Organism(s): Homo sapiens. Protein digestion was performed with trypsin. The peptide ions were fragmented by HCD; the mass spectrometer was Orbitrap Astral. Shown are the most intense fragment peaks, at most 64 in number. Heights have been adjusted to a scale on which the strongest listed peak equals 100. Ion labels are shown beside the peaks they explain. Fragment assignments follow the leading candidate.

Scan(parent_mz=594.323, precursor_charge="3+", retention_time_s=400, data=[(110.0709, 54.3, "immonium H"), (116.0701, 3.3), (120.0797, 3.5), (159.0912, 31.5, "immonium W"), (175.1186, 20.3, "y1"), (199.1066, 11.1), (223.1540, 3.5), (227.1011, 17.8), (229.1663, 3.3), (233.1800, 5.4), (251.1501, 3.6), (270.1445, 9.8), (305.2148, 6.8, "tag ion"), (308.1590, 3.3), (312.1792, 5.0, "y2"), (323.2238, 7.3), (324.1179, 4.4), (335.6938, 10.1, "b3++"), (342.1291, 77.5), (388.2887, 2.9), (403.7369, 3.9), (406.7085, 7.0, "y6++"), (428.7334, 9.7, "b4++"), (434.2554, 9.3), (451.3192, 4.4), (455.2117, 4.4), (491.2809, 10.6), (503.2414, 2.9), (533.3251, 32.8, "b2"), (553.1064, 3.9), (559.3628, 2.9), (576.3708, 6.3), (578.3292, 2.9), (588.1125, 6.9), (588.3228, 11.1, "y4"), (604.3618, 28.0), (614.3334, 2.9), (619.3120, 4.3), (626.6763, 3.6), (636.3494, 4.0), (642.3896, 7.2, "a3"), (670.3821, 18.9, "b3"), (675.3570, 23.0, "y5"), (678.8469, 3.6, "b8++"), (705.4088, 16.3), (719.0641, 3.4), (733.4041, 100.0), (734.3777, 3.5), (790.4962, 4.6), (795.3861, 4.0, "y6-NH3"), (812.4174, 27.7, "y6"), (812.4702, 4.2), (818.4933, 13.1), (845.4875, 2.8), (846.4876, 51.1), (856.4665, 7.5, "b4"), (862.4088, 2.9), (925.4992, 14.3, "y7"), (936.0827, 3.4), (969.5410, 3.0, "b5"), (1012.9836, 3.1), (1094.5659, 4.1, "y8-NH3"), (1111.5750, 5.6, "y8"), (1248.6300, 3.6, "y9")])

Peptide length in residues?
Its length is 11 residues.

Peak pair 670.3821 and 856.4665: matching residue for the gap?
A difference of 186.0844 is observed; it matches tryptophan (W), residue mass 186.0793.

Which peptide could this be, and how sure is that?
#1 (+304.21)-LDHWIHSYLHR | 99%

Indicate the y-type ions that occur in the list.
y1, y2, y4, y5, y6, y7, y8 and y9.